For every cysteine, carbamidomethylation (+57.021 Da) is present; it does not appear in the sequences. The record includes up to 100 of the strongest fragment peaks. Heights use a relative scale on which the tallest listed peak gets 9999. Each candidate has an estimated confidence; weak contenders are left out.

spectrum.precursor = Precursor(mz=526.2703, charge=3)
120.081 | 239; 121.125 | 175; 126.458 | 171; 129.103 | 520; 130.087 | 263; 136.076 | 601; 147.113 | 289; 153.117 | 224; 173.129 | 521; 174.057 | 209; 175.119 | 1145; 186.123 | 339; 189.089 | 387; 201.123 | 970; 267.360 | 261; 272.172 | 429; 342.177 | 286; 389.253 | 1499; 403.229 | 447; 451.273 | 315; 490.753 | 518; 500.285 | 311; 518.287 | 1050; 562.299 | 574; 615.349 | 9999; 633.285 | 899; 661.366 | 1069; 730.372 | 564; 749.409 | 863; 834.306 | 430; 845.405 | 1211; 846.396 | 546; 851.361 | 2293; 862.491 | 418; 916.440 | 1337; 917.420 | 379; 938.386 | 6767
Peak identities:
- 175.119: y1
- 389.253: y3
- 518.287: y4
- 615.349: y5
- 730.372: y6
- 845.405: y7
- 916.440: y8
- 186.123: b2
- 562.299: b5
- 661.366: b6
- 500.285: y4-H2O
- 120.081: F immonium
Putative peptide: GKFTQVADDPETLR
Confidence: near certain, 99%
Molecular formula: C68H109N19O24 | Theoretical neutral mass: 1575.7893 Da | Error: -0.1 ppm | Cleavages seen: 9 of 13 | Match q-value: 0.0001 | Neutral mass: 1575.789 Da | Residues the ladder does not order: G1-K2, F3-Q5, T12-L13

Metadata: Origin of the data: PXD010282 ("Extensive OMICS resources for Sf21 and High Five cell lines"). Organisms in this study: Spodoptera frugiperda and Trichoplusia ni. Experimental condition: strain: High Five; material: cells; extract: tryptic peptides, high pH reversed-phase prefractionated; method: MaxQuant Andromeda peak list, HCD FTMS. Digestion: trypsin. Charge deconvolution was applied to those fragments whose charge was readable.